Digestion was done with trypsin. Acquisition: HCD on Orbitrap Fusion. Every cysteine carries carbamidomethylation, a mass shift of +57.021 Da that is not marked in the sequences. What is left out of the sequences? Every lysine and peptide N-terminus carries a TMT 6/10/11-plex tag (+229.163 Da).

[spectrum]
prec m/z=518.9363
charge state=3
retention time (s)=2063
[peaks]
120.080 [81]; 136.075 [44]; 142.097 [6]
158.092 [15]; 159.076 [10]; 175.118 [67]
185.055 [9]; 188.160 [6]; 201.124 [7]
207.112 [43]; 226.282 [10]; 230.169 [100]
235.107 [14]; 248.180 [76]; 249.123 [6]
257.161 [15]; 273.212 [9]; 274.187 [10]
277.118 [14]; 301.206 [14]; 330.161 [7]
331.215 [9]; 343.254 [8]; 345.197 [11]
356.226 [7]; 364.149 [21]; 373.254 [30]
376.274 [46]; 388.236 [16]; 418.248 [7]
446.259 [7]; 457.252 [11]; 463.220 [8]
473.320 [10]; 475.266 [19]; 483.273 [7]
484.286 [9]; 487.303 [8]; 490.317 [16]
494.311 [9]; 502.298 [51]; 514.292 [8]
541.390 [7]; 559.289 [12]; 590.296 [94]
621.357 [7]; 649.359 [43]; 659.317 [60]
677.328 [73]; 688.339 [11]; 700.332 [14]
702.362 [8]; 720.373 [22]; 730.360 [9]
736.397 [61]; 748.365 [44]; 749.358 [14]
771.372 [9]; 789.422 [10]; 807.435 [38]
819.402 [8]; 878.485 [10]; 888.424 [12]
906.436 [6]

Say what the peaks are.
* 175.118 = y1
* 274.187 = y2
* 373.254 = y3
* 502.298 = y4
* 649.359 = y5
* 736.397 = y6
* 807.435 = y7
* 301.206 = b1
* 388.236 = b2
* 475.266 = b3
* 590.296 = b4
* 677.328 = b5
* 748.365 = b6
* 819.402 = b7
* 906.436 = b8
* 158.092 = y1-NH3
* 257.161 = y2-NH3
* 356.226 = y3-NH3
* 484.286 = y4-H2O
* 789.422 = y7-H2O
* 457.252 = b3-H2O
* 659.317 = b5-H2O
* 730.360 = b6-H2O
* 888.424 = b8-H2O
* 273.212 = a1
* 720.373 = a6
* 159.076 = int. SA
* 207.112 = int. SF-CO
* 235.107 = int. SF
* 249.123 = int. FE-CO
* 277.118 = int. FE
* 364.149 = int. SFE
* 463.220 = int. SFEV
* 120.080 = immonium F
* 230.169 = cleaved tag

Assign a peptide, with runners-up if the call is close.
ASSDSAASFEVVR (confidence 99%)